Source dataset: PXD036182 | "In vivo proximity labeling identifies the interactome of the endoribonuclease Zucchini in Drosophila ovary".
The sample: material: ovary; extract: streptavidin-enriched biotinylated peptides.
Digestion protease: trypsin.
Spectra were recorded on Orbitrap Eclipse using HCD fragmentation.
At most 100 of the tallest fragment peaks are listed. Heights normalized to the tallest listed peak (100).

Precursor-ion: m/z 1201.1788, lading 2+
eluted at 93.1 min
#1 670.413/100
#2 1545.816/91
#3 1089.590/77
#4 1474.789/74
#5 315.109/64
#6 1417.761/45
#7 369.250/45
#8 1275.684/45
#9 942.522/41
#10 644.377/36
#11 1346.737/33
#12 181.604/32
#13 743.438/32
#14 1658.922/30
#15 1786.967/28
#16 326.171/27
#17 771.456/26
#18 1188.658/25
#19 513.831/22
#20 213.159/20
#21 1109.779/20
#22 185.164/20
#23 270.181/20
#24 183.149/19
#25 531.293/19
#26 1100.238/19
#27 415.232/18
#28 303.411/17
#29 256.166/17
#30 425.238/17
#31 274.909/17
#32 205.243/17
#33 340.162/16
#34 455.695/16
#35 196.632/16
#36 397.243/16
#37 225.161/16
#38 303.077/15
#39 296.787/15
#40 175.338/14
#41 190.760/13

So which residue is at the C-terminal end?
K = lysine.

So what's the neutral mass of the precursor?
Take the m/z, subtract 1.00728, multiply what remains by 2, and you get 2400.343 Da.

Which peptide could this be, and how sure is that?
{"LVVGVFGAIAGAASVFGNTPLDVVK": "98%"}

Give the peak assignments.
ion	m/z
y6	670.413
y7	771.456
y9	942.522
y10	1089.590
y11	1188.658
y12	1275.684
y13	1346.737
y14	1417.761
y15	1474.789
y16	1545.816
y17	1658.922
y19	1786.967
b2	213.159
b4	369.250
b8	743.438
a2	185.164
int(VVG)	256.166
int(PLD)	326.171
int(PLDV)	425.238

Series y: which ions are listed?
y6, y7, y9, y10, y11, y12, y13, y14, y15, y16, y17 and y19.

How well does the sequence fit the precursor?
Calculated m/z 1201.1781 implies an error of +0.6 ppm.

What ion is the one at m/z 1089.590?
The ion at m/z 1089.590 is y10, corresponding to the last 10 residues (FGNTPLDVVK), charge 1+.

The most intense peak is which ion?
m/z 670.413 is identified as y6, representing the last 6 residues (PLDVVK), charge 1+.